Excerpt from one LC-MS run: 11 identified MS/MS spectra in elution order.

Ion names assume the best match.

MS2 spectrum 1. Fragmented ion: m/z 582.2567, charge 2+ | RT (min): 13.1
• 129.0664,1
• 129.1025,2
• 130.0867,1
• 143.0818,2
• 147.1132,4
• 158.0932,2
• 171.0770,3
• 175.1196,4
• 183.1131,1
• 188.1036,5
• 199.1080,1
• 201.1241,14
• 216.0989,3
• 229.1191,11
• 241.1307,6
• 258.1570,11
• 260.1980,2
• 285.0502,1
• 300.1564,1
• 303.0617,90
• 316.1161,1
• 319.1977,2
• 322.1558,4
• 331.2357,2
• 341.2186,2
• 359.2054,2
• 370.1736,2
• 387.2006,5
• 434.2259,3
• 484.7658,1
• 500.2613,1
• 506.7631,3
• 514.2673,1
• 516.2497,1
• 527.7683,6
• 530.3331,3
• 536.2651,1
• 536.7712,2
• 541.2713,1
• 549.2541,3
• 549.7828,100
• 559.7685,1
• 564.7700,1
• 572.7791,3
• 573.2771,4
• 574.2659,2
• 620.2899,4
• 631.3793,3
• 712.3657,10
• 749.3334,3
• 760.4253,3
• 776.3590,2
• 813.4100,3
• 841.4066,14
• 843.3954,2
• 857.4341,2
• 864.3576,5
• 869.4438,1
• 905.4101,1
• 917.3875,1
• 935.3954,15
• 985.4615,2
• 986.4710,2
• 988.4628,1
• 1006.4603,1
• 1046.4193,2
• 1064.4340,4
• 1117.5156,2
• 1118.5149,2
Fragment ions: 147.11 is y1, 319.20 is y3, 434.23 is y4, 549.25 is y5, 620.29 is y6, 749.33 is y7, 864.36 is y8, 935.40 is y9, 1064.43 is y10, 229.12 is b2, 300.16 is b3, 129.10 is y1-H2O, 130.09 is y1-NH3, 917.39 is y9-H2O, 201.12 is a2
Proposed sequence: VEADEADDTAK
Estimated confidence: 0.99
Alternatives: none in contention

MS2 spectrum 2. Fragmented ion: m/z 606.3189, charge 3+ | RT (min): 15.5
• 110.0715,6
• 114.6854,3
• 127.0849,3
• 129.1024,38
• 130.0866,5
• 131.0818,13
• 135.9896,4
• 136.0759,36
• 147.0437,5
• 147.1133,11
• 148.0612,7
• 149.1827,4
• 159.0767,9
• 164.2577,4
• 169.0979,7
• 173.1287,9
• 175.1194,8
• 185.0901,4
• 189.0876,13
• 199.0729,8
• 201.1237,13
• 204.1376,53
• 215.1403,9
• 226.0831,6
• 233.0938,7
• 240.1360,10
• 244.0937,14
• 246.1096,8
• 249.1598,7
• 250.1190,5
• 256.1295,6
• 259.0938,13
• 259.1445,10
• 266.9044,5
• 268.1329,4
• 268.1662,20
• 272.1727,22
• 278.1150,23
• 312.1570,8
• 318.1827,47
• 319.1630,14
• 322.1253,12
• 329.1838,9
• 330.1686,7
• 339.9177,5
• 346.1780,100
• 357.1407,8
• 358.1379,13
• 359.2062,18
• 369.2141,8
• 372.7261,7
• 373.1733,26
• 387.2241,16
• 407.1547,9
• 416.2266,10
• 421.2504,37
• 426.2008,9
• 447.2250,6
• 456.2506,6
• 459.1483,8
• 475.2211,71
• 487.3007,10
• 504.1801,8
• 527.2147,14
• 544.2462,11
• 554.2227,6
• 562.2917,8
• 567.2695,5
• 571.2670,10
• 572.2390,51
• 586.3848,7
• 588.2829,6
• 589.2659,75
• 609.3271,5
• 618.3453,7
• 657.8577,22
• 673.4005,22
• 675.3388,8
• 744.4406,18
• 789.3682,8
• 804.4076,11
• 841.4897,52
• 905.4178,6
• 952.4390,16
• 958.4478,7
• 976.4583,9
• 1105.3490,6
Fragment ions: 175.12 is y1, 359.21 is y3, 487.30 is y4, 673.40 is y6, 744.44 is y7, 372.73 is y7++, 841.49 is y8, 421.25 is y8++, 609.33 is y12++, 657.86 is y13++, 159.08 is b2, 246.11 is b3, 976.46 is b10, 357.14 is b4-H2O, 958.45 is b10-H2O, 131.08 is a2
Proposed sequence: SASEKPSTSTPASVKPSR
Estimated confidence: 0.99
Alternatives: none in contention

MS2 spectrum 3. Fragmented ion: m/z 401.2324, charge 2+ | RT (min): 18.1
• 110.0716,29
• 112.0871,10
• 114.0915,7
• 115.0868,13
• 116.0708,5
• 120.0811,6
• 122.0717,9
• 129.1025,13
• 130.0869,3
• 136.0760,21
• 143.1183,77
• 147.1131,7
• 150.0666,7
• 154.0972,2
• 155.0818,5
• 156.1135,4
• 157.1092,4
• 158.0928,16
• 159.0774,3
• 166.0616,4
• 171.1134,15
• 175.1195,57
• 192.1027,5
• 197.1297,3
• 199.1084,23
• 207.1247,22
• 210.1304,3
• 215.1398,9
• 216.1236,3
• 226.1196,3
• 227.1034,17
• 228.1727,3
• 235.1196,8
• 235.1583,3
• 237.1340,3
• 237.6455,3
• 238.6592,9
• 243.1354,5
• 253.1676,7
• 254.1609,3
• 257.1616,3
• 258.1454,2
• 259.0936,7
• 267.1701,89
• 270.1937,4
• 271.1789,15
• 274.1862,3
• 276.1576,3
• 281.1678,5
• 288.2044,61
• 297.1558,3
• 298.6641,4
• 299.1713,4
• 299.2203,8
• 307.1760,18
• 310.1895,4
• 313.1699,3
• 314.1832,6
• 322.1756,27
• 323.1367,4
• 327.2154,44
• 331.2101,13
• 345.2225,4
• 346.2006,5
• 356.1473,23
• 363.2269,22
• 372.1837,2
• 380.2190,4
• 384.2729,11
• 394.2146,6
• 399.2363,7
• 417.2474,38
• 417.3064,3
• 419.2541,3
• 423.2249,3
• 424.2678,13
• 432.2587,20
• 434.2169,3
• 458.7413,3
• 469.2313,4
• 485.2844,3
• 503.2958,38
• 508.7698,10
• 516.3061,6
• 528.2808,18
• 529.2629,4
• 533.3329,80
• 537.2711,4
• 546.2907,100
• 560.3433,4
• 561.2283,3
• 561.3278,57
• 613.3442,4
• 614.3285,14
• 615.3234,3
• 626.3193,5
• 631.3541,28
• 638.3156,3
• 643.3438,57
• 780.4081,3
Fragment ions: 175.12 is y1, 274.19 is y2, 331.21 is y3, 432.26 is y4, 503.30 is y5, 631.35 is y6, 171.11 is b2, 299.17 is b3, 528.28 is b6, 157.11 is y1-H2O, 158.09 is y1-NH3, 257.16 is y2-NH3, 314.18 is y3-NH3, 485.28 is y5-H2O, 613.34 is y6-H2O, 614.33 is y6-NH3, 307.18 is y6-H2O++, 143.12 is a2, 271.18 is a3, 258.15 is int(TGV), 112.09 is immonium R-NH3
Proposed sequence: GLQATGVR
Estimated confidence: 0.99
Alternatives: none in contention
Looks chimeric with: GIRPHPEEIR, 3+, precursor 401.89. Ions: 288.20 is y2, 327.22 is b3, 417.25 is y3, 424.27 is b4, 546.29 is y4, 561.33 is b5, 643.34 is y5, 780.41 is y6

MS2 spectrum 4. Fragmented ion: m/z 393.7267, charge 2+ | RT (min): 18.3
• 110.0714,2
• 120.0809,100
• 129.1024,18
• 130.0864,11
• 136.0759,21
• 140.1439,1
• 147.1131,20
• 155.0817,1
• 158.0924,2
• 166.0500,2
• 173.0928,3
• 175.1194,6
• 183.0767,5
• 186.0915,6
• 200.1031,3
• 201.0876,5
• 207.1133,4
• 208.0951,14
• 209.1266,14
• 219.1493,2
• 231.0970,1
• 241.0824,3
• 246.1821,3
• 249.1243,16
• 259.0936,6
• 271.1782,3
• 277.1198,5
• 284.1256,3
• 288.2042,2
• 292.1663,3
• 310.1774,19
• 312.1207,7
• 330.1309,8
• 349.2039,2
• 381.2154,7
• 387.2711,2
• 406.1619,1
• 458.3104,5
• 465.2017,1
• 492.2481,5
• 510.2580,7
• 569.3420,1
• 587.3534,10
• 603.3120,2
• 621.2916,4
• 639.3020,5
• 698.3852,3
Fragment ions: 175.12 is y1, 288.20 is y2, 387.27 is y3, 458.31 is y4, 587.35 is y5, 200.10 is b2, 158.09 is y1-NH3, 271.18 is y2-NH3, 569.34 is y5-H2O, 698.39 is y6-NH3, 349.20 is y6-H2O++, 183.08 is b2-NH3, 312.12 is b3-NH3
Proposed sequence: AQEAVLR
Estimated confidence: 0.90
Alternatives: none in contention

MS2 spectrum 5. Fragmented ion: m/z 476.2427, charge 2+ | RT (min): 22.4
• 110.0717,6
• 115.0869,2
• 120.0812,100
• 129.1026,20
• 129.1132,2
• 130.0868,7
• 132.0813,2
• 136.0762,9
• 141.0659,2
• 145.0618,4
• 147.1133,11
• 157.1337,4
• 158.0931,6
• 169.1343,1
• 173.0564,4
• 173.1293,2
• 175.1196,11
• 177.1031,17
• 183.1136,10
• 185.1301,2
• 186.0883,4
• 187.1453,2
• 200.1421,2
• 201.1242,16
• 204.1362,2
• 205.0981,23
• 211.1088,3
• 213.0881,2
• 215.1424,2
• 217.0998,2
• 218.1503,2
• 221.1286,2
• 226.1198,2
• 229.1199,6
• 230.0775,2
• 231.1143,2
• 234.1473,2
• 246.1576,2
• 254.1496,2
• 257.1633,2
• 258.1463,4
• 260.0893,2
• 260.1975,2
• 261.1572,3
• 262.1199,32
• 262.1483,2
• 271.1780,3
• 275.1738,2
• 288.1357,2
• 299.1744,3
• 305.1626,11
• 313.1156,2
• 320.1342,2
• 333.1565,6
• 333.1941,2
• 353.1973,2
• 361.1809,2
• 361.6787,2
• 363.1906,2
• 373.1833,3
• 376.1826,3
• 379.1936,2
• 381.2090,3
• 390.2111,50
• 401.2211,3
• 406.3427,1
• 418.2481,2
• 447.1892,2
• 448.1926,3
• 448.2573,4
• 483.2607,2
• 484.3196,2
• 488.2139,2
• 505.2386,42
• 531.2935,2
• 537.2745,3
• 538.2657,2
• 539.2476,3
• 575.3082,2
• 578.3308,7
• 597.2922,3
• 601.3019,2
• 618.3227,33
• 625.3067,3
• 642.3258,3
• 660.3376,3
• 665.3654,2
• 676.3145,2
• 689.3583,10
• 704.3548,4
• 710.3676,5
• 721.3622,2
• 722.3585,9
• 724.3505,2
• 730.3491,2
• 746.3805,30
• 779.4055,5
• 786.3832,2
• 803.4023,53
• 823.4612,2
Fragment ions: 175.12 is y1, 246.16 is y2, 390.21 is y4, 505.24 is y5, 618.32 is y6, 689.36 is y7, 746.38 is y8, 803.40 is y9, 205.10 is b2, 262.12 is b3, 333.16 is b4, 158.09 is y1-NH3, 373.18 is y4-NH3, 488.21 is y5-NH3, 601.30 is y6-NH3, 786.38 is y9-NH3, 177.10 is a2, 305.16 is a4, 145.06 is int(GS), 157.13 is int(AL-CO), 173.06 is int(DG), 185.13 is int(AL), 186.09 is int(GGA), 201.12 is int(LD-CO), 229.12 is int(LD), 260.09 is int(DGS), 299.17 is int(GGAL), 120.08 is immonium F, 129.11 is immonium R
Proposed sequence: FGGALDGSAR with an M+1 precursor
Estimated confidence: 0.90
Alternatives: none in contention

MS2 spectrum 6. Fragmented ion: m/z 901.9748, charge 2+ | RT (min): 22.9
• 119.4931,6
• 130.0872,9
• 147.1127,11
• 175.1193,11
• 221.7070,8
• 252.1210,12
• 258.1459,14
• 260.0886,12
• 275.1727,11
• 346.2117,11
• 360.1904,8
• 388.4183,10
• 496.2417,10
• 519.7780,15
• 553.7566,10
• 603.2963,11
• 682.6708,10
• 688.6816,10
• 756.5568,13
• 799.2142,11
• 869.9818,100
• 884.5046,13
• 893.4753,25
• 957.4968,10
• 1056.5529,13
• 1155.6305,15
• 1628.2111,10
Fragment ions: 147.11 is y1, 275.17 is y2, 346.21 is y3, 603.30 is b5, 957.50 is b9, 1056.55 is b10, 1155.63 is b11, 130.09 is y1-NH3, 258.15 is y2-NH3, 519.78 is b10-H2O++, 869.98 is prec-CH4SO++, 893.48 is prec-NH3++
Proposed sequence: RVEM(+15.99)APGVTVVNSTAQK
Estimated confidence: 0.90
Alternatives: none in contention

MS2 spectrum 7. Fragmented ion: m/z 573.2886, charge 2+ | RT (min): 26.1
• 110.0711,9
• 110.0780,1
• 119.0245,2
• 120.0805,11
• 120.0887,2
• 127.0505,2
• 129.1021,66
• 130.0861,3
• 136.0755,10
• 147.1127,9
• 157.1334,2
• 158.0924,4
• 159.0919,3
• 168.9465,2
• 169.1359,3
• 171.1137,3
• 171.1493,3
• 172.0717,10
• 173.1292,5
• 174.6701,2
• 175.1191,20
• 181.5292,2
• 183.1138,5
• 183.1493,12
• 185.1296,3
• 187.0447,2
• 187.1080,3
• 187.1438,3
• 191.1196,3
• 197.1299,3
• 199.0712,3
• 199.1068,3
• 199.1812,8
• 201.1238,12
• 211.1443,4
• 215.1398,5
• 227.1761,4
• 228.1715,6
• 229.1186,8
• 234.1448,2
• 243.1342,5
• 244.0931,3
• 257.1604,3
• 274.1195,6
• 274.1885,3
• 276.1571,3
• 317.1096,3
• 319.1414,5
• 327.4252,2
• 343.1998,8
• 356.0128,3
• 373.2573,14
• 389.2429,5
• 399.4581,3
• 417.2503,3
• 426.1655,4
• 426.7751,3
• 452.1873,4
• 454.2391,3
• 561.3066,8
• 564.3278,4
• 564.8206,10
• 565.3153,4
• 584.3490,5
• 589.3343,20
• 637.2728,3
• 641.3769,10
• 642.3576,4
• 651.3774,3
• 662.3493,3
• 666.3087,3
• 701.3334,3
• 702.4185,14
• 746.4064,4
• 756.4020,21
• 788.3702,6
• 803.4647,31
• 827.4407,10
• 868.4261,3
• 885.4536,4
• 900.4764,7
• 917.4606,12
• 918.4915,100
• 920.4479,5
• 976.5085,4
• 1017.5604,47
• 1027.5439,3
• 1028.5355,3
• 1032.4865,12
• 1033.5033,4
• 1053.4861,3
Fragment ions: 147.11 is y1, 276.16 is y2, 389.24 is y3, 746.41 is y6, 917.46 is y8, 1032.49 is y9, 229.12 is b2, 129.10 is y1-H2O, 130.09 is y1-NH3, 201.12 is a2
Proposed sequence: LDGNDELLEK
Estimated confidence: 0.90
Alternatives: none in contention

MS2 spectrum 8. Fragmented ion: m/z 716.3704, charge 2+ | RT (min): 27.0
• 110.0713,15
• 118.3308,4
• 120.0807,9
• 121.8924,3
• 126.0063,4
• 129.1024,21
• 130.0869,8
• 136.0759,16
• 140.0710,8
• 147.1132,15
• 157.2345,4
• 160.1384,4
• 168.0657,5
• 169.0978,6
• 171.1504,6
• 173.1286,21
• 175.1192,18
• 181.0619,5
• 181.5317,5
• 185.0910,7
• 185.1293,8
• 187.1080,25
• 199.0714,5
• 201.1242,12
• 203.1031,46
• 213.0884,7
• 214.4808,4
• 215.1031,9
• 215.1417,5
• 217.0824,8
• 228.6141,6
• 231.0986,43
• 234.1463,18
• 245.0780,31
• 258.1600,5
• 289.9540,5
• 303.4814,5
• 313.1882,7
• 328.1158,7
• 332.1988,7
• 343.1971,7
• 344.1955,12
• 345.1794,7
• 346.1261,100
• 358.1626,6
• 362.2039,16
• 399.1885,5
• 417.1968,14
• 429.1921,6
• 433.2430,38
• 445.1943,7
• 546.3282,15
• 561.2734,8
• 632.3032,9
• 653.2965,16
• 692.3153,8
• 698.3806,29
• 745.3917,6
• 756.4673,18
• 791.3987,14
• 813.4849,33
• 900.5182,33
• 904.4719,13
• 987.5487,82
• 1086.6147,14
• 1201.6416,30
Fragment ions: 147.11 is y1, 234.15 is y2, 362.20 is y3, 433.24 is y4, 546.33 is y5, 756.47 is y7, 813.48 is y8, 900.52 is y9, 987.55 is y10, 1086.61 is y11, 1201.64 is y12, 231.10 is b2, 346.13 is b3, 445.19 is b4, 129.10 is y1-H2O, 130.09 is y1-NH3, 344.20 is y3-H2O, 345.18 is y3-NH3, 213.09 is b2-H2O, 328.12 is b3-H2O, 203.10 is a2, 417.20 is a4, 169.10 is int(VS-H2O), 185.13 is int(LA), 187.11 is int(VS), 215.10 is int(DV), 217.08 is int(ED-CO), 245.08 is int(ED), 313.19 is int(LAQ)
Proposed sequence: TEDVSSGPLLAQSK
Estimated confidence: 0.99
Alternatives: none in contention

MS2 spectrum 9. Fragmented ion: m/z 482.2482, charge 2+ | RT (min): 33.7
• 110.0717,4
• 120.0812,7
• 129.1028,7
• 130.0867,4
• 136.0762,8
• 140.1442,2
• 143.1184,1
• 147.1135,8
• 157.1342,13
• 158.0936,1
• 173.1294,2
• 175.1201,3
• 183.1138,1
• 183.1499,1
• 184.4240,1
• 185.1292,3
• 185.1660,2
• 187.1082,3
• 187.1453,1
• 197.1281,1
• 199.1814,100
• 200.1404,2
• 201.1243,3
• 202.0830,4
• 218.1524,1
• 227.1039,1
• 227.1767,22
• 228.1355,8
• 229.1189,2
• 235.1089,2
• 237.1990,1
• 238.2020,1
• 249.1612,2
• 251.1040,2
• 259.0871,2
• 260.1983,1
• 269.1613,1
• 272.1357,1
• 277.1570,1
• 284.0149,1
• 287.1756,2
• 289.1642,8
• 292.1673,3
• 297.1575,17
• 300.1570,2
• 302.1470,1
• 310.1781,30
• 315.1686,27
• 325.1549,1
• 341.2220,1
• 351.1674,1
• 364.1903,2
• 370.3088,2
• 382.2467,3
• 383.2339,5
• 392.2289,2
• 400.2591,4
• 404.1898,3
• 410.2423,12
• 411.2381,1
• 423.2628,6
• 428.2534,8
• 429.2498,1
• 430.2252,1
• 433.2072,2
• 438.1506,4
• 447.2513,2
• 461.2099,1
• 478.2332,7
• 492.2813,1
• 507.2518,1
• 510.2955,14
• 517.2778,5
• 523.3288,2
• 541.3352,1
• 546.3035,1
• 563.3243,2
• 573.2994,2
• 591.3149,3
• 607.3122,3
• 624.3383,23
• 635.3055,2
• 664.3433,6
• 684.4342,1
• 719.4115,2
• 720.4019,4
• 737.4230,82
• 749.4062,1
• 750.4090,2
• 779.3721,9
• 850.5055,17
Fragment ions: 175.12 is y1, 289.16 is y2, 404.19 is y3, 517.28 is y4, 664.34 is y5, 779.37 is y6, 185.13 is b2, 300.16 is b3, 158.09 is y1-NH3, 272.14 is y2-NH3, 157.13 is a2, 120.08 is immonium F
Proposed sequence: ALDFLDNR
Estimated confidence: 0.90
Alternatives: none in contention

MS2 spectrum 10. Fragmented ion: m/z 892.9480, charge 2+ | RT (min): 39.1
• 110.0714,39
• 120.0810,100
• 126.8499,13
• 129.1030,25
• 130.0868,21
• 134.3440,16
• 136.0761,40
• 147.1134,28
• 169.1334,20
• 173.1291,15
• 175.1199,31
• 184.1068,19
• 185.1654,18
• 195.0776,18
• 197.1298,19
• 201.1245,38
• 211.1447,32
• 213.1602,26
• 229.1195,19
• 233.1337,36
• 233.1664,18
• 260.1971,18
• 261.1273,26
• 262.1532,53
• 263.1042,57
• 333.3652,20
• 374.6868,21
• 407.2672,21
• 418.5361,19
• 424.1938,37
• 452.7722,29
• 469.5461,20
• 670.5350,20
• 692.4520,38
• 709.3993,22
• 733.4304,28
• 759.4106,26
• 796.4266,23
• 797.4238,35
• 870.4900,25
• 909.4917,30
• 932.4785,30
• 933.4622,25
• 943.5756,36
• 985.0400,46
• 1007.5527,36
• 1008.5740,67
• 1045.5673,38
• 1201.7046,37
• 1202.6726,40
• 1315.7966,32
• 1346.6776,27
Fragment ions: 147.11 is y1, 260.20 is y2, 407.27 is y3, 797.42 is y7, 1007.55 is y9, 263.10 is b2, 129.10 is y1-H2O, 130.09 is y1-NH3, 733.43 is y7-CH4SO, 120.08 is immonium F
Proposed sequence: FDLSNNSPLGM(+15.99)SVFLK
Estimated confidence: 0.90
Alternatives: none in contention

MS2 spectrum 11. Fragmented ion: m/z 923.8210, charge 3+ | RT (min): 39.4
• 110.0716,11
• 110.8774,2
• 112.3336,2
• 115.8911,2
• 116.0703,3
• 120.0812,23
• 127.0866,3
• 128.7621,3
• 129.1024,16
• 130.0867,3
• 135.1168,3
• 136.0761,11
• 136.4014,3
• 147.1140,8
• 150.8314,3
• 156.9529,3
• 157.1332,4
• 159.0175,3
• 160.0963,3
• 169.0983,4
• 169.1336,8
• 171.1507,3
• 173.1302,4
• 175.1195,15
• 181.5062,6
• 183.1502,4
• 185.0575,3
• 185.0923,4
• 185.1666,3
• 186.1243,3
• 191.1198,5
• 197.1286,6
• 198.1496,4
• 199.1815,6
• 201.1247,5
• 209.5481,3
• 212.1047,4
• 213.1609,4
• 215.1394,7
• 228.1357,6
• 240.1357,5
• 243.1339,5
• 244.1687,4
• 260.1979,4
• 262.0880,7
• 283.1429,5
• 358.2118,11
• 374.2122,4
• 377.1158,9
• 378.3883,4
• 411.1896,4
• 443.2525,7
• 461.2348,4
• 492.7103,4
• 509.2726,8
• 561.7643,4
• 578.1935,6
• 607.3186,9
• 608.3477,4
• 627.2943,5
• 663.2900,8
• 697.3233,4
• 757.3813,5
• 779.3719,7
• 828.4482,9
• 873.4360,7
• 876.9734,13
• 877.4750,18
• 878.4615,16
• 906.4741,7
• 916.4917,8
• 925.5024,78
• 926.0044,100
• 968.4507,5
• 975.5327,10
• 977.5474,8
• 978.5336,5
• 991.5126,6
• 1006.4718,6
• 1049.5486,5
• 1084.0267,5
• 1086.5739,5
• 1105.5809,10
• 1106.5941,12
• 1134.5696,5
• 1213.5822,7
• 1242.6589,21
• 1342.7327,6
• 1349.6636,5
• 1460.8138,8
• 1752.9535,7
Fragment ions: 175.12 is y1, 977.55 is y8, 1242.66 is y10, 828.45 is y15++, 1752.95 is y16, 876.97 is y16++, 925.50 is y17++, 916.49 is y17-H2O++, 578.19 is b5-NH3, 191.12 is a2, 374.21 is int(M(+15.99)LI), 377.12 is int(DNM(+15.99)), 509.27 is int(PPGSGI), 110.07 is immonium H, 120.08 is immonium F, 136.08 is immonium Y, 877.48 is y16++ isotope, 926.00 is y17++ isotope
Proposed sequence: AFDNM(+15.99)LIVPPGSGIVHQVNLEYLAR
Estimated confidence: 0.90
Alternatives: none in contention

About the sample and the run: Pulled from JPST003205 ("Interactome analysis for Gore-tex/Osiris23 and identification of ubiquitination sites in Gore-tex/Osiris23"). Sampled organism(s): Drosophila melanogaster. Sample conditions: strain: Schneider 2 (S2) cells; material: cultured cells; medium: Sf-900II serum-free medium. Digestion protease: trypsin.